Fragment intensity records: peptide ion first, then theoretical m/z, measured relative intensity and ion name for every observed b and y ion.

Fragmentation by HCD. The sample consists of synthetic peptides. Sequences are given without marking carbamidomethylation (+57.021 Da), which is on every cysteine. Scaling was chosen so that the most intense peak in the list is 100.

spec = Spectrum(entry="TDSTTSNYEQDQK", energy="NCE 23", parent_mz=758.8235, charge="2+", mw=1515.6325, mz_values=np.array([147.113,217.082,275.171,304.114,390.198,405.162,506.209,518.257,556.746,593.241,607.270,647.299,650.786,707.284,708.300,810.363,870.348,924.406,999.390,1011.438,1112.485,1127.449,1213.533,1242.476,1300.565,1370.534]), intensity_values=np.array([20,45,34,25,41,18,19,37,8,9,12,56,70,10,10,48,14,54,10,100,70,11,25,14,26,8]), label=["y1","b2","y2","b3","y3","b4","b5","y4","y9 2+","b6","y10 2+","y5","y11 2+","b7","y12 2+","y6","b8","y7","b9","y8","y9","b10","y10","b11","y11","b12"])

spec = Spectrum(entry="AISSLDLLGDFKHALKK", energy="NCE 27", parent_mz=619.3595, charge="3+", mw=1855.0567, mz_values=np.array([185.128,272.160,275.208,522.303,578.846,596.388,635.388,692.901,699.375,749.443,792.959,836.475,1043.600,1156.684]), intensity_values=np.array([18,2,2,2,2,2,4,9,1,7,11,100,4,1]), label=["b2","b3","y2","y9 2+","y10 2+","y5","y11 2+","y12 2+","b13 2+","y13 2+","y14 2+","y15 2+","y9","y10"])

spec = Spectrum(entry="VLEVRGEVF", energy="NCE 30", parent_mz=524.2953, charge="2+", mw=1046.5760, mz_values=np.array([166.086,213.160,265.155,342.202,392.222,474.761,597.372,607.320,706.388,783.436,835.431,882.504,948.515]), intensity_values=np.array([34,29,7,4,7,2,3,7,18,34,100,27,24]), label=["y1","b2","y2","b3","b7 2+","y8 2+","b5","y5","y6","b7","y7","b8","y8"])

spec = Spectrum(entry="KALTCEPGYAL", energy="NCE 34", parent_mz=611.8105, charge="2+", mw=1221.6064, mz_values=np.array([132.102,200.139,203.139,313.223,352.176,366.202,400.702,414.271,510.745,520.277,574.302,703.344,800.397,857.419,1020.482,1091.519]), intensity_values=np.array([83,4,91,12,3,1,5,8,3,21,9,54,2,100,54,17]), label=["y1","b2","y2","b3","b6 2+","y3","b7 2+","b4","b9 2+","y5","b5","b6","b7","b8","b9","b10"])

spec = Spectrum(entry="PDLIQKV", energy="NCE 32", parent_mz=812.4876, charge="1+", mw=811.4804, mz_values=np.array([213.087,246.181,326.171,374.240,439.255,487.324,567.314,600.408,695.409,715.435]), intensity_values=np.array([35,12,100,22,29,8,25,11,14,3]), label=["b2","y2","b3","y3","b4","y4","b5","y5","b6","y6"])

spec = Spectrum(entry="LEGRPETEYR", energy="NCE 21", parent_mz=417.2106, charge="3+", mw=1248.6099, mz_values=np.array([243.134,338.182,504.249,568.273,568.770]), intensity_values=np.array([10,5,99,1,100]), label=["b2","y2","y8 2+","y4","y9 2+"])

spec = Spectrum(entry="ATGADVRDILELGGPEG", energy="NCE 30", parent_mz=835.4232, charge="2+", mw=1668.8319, mz_values=np.array([173.092,205.082,301.151,302.135,359.156,416.178,529.262,571.296,627.838,658.304,671.347,771.388,786.374,899.458,1012.542,1141.585,1155.600,1254.669,1311.690,1368.712,1369.696]), intensity_values=np.array([5,4,3,100,32,27,20,5,3,4,6,3,8,13,24,55,3,50,36,55,34]), label=["b2","y2","b4","y3","y4","y5","y6","b11 2+","y12 2+","y7","b7","y8","b8","b9","b10","b11","y11","y12","b13","b14","y13"])

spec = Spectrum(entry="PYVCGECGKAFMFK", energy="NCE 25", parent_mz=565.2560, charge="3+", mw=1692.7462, mz_values=np.array([147.113,261.123,294.181,360.192,414.725,425.222,494.741,520.222,561.739,572.290,577.244,587.773,635.273,643.327,667.788,700.793,706.286,717.322,771.422,774.328,798.854,828.444,866.317,988.474,1174.538,1334.569]), intensity_values=np.array([18,42,10,11,2,3,7,5,3,4,2,11,5,9,58,3,6,100,1,1,44,5,1,4,6,2]), label=["y1","b2","y2","b3","y7 2+","y3","y8 2+","b4","b10 2+","y4","b5","y10 2+","b11 2+","y5","y11 2+","b12 2+","b6","y12 2+","y6","b13 2+","y13 2+","y7","b7","y8","y10","y11"])

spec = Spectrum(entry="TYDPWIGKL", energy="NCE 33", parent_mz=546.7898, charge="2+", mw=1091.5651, mz_values=np.array([132.102,260.197,265.118,317.218,357.221,380.145,430.302,616.382,663.277,713.434,828.461,991.525]), intensity_values=np.array([23,11,41,39,15,31,40,21,4,100,42,7]), label=["y1","y2","b2","y3","y6 2+","b3","y4","y5","b5","y6","y7","y8"])